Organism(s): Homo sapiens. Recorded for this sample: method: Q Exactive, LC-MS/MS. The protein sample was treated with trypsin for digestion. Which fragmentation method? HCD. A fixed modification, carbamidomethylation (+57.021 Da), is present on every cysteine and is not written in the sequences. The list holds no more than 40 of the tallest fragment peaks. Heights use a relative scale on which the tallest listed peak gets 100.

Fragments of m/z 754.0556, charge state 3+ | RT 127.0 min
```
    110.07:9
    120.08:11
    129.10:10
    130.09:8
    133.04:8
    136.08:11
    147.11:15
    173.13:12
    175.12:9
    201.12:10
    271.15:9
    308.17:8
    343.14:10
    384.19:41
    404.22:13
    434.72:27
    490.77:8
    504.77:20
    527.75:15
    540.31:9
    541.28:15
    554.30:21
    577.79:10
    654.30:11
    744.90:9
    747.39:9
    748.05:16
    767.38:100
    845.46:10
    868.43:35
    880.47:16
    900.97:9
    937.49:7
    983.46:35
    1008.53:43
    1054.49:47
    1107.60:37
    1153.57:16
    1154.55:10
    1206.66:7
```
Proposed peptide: VTCVGHIIGAVVADTPEHTQR (prob. 99%)
Chemical formula: C96H158N30O31S | Calculated monoisotopic mass: 2259.1430 Da | Matched intensity: 85% | From protein: Xanthine dehydrogenase/oxidase (XDH, P47989) | Position in protein: 661-681 | Organism: Homo sapiens
Ions assigned: 175.12 -> y1, 404.22 -> y3, 541.28 -> y4, 271.15 -> y4^2, 868.43 -> y7, 434.72 -> y7^2, 983.46 -> y8, 1054.49 -> y9, 527.75 -> y9^2, 1153.57 -> y10, 900.97 -> y17^2, 201.12 -> b2, 654.30 -> b6, 767.38 -> b7, 384.19 -> b7^2, 880.47 -> b8, 937.49 -> b9, 1008.53 -> b10, 504.77 -> b10^2, 1107.60 -> b11, 554.30 -> b11^2, 1206.66 -> b12, 747.39 -> b15^2, 343.14 -> b3-H2O, 173.13 -> a2, 748.05 -> prec-H2O^3, 308.17 -> GHI internal, 110.07 -> immonium H, 133.04 -> immonium C(cam)